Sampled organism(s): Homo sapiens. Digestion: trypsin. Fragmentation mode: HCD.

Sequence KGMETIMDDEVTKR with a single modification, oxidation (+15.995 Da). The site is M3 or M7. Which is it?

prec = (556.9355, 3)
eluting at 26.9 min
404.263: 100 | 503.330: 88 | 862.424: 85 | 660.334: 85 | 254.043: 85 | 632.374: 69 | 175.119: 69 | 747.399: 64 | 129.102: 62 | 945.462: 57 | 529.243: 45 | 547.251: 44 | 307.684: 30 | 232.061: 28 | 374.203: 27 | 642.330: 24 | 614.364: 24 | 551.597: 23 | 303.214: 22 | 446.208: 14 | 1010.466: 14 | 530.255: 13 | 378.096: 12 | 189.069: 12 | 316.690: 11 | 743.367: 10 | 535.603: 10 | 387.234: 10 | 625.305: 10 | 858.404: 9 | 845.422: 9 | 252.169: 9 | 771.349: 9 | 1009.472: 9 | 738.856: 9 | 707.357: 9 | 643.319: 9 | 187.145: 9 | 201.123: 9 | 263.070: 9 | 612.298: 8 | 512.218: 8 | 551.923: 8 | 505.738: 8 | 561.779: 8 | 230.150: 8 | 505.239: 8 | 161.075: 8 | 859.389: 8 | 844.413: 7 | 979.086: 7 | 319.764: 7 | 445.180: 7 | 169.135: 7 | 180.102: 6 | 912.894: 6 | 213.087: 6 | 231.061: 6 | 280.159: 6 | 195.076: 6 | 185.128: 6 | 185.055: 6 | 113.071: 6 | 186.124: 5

Site = M7; peptide = KGMETIM(ox)DDEVTKR. Ion evidence (b(4) at 446.208, b(5) at 547.251 and b(6) at 660.334) fits M7, not M3.

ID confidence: very strong
Peak annotations: 161.075 (int(GM-28)), 175.119 (y(1)), 186.124 (b(2)), 189.069 (int(GM)), 201.123 (int(VT)), 230.150 (int(TK)), 231.061 (int(DD)), 252.169 (y(4)^2+), 263.070 (int(M(ox)D)), 303.214 (y(2)), 307.684 (y(5)-18^2+), 316.690 (y(5)^2+), 374.203 (y(6)^2+), 378.096 (int(M(ox)DD)), 387.234 (y(3)-17), 404.263 (y(3)), 446.208 (b(4)), 503.330 (y(4)), 505.239 (y(8)^2+), 505.738 (y(8)^2+ isotope), 529.243 (b(5)-18), 535.603 (prec-64^3+), 547.251 (b(5)), 561.779 (y(9)^2+), 612.298 (y(10)^2+), 614.364 (y(5)-18), 632.374 (y(5)), 642.330 (b(6)-18), 643.319 (b(6)-17), 660.334 (b(6)), 747.399 (y(6)), 844.413 (y(7)-18), 858.404 (b(8)-64), 862.424 (y(7)), 945.462 (y(8)-64), 1009.472 (y(8))